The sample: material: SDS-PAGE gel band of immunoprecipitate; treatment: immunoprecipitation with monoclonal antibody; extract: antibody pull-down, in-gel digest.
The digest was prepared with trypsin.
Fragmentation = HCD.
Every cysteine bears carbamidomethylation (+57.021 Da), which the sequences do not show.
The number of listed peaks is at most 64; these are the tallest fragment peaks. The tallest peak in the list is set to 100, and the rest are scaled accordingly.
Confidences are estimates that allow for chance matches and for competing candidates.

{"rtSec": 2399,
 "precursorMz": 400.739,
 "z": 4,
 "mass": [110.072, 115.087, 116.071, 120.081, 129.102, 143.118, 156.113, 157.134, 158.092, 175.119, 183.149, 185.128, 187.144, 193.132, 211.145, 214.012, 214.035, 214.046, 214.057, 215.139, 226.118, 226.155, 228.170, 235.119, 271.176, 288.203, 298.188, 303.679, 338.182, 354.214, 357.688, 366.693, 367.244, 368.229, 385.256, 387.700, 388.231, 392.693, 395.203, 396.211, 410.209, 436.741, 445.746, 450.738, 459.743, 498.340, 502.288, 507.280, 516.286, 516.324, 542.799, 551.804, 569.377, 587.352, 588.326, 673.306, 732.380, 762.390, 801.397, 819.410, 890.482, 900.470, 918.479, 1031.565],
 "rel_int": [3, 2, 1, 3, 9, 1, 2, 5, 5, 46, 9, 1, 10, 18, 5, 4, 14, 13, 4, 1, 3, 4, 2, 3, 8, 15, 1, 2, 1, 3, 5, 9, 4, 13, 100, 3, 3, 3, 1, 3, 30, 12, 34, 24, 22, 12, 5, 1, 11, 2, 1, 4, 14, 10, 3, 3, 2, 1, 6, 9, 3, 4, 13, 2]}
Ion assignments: 175.119: y1; 288.203: y2; 385.256: y3; 193.132: y3^2; 498.340: y4; 569.377: y5; 226.155: b2; 354.214: b3; 588.326: b5; 338.182: b6^2; 732.380: b7; 366.693: b7^2; 819.410: b8; 410.209: b8^2; 918.479: b9; 459.743: b9^2; 1031.565: b10; 516.286: b10^2; 551.804: b11^2; 158.092: y1-NH3; 271.176: y2-NH3; 367.244: y3-H2O; 368.229: y3-NH3; 357.688: b7-H2O^2; 801.397: b8-H2O; 900.470: b9-H2O; 450.738: b9-H2O^2; 507.280: b10-H2O^2; 542.799: b11-H2O^2; 890.482: a9; 157.134: internal-LA-CO; 183.149: internal-LP-CO; 185.128: internal-LA; 211.145: internal-LP; 226.118: internal-PQ; 235.119: internal-PH; 110.072: imm(H)
ID: KPQPHSGSVLALPLR
How sure: confident, 99%
PTMs: none; Intensity explained: 74%; Bond coverage: 12 of 14; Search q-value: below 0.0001; Species: Homo sapiens; Precursor neutral mass: 1598.927 Da